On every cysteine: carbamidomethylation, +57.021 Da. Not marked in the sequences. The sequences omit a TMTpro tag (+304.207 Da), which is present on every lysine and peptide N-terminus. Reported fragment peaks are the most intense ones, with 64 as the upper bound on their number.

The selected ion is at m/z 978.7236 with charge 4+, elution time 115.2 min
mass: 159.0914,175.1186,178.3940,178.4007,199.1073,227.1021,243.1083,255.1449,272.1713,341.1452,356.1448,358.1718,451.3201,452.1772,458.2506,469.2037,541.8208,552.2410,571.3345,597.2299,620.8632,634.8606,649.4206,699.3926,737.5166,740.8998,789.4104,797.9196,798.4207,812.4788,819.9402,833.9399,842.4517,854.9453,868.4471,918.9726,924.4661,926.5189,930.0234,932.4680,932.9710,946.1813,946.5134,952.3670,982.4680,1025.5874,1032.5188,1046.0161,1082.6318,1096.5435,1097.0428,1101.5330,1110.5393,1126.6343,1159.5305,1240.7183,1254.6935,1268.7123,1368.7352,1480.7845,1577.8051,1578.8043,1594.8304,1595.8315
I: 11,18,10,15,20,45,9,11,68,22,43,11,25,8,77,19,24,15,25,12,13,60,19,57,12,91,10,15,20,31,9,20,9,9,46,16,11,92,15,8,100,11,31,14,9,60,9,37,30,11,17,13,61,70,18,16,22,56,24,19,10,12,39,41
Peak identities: 159.0914 W immonium | 175.1186 y1 | 199.1073 EP-CO internal | 227.1021 EP internal | 243.1083 NQ internal | 255.1449 y2-NH3 | 272.1713 y2 | 341.1452 PEN internal | 356.1448 EPE internal | 458.2506 y3 | 469.2037 PENQ internal | 541.8208 b4++ | 571.3345 y4 | 634.8606 b5++ | 699.3926 y5 | 737.5166 b1 | 740.8998 b7++ | 789.4104 y13-NH3++ | 797.9196 y13++ | 798.4207 y13++ iso1 | 812.4788 y6 | 833.9399 b8++ | 868.4471 b9-H3PO4++ | 926.5189 y7 | 932.9710 b10-H3PO4++ | 1025.5874 y8 | 1046.0161 b12-H3PO4++ | 1082.6318 b4 | 1110.5393 b13-H3PO4++ | 1126.6343 y9 | 1159.5305 b13++ | 1240.7183 a5 | 1254.6935 y10 | 1268.7123 b5 | 1368.7352 y11 | 1480.7845 b7 | 1577.8051 y13-NH3 | 1578.8043 y13-NH3 iso1 | 1594.8304 y13 | 1595.8315 y13 iso1
Call: KSEEWPDWS[+79.9663]EPEEPENQTVNIQIWPR
P(correct): 0.99
Other possibilities: -
PTMs: phosphorylation on S9 | Formula: C160[13C]14H258N39[15N]4O57P | Theoretical neutral mass: 3910.8700 Da | Explained intensity: 82% | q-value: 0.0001 | Organism: Homo sapiens | Measured neutral mass: 3910.865 Da

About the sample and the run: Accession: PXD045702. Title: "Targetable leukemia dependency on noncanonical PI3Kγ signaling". Taxonomy: Homo sapiens. The study examines the dependency of acute leukemia cells on noncanonical PI3Kγ signaling, including PAK1 as a substrate, and the effects of the PI3Kγ inhibitor eganelisib. These runs are two injections of one TMTpro-18plex multiplexed phosphopeptide-enriched sample, so the conditions are mixed within each run. The sample: extract: phosphopeptide enrichment (Fe-NTA). The protein sample was treated with trypsin for digestion. How were the spectra acquired? On Orbitrap Fusion Lumos, using HCD.